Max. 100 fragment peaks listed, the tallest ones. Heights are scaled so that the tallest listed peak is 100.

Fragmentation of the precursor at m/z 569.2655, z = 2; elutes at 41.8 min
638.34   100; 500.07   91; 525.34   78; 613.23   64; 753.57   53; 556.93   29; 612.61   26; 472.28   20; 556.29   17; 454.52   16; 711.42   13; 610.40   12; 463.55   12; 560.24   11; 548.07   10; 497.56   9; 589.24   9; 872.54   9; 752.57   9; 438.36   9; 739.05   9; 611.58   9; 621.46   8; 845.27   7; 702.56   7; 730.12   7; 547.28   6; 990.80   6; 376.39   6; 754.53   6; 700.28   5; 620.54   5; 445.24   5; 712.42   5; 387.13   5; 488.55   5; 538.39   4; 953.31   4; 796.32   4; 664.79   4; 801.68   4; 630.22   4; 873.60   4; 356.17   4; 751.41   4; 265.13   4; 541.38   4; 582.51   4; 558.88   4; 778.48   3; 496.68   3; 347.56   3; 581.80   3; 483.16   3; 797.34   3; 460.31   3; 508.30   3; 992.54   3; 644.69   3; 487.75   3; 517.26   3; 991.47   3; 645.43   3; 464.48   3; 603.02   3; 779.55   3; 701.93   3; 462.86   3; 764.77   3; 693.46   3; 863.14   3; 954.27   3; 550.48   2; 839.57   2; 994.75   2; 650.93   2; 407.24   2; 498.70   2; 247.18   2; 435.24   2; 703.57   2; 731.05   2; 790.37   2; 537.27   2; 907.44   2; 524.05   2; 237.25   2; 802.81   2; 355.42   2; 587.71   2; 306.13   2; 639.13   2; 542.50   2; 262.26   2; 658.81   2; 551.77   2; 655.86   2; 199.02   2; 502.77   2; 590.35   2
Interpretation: C(pyrocam)QDILSYQK
How sure: very likely, 90%
Mass error: -0.7 ppm
Share of listed intensity explained: 44%
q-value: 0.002
Ion assignments:
m/z 638.34: y5
m/z 500.07: b4
m/z 525.34: y4
m/z 613.23: b5
m/z 560.24: precursor-H2O^2+
m/z 438.36: y3
m/z 621.46: y5-NH3
m/z 845.27: b7-H2O
m/z 700.28: b6
m/z 387.13: b3
m/z 751.41: y6
m/z 483.16: b4-NH3
m/z 991.47: b8

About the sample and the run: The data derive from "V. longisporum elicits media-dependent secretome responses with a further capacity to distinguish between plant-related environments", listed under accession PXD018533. Organism of origin: Verticillium longisporum. Experimental condition: strain: Vl43; material: culture supernatant (exoproteome); medium: simulated xylem medium; time: 4 days in test medium after 4 days pre-culture. The digestion used trypsin. Tandem mass spectra were obtained on LTQ Orbitrap Velos by means of CID fragmentation. Expect fragment mass errors of up to 0.5 m/z.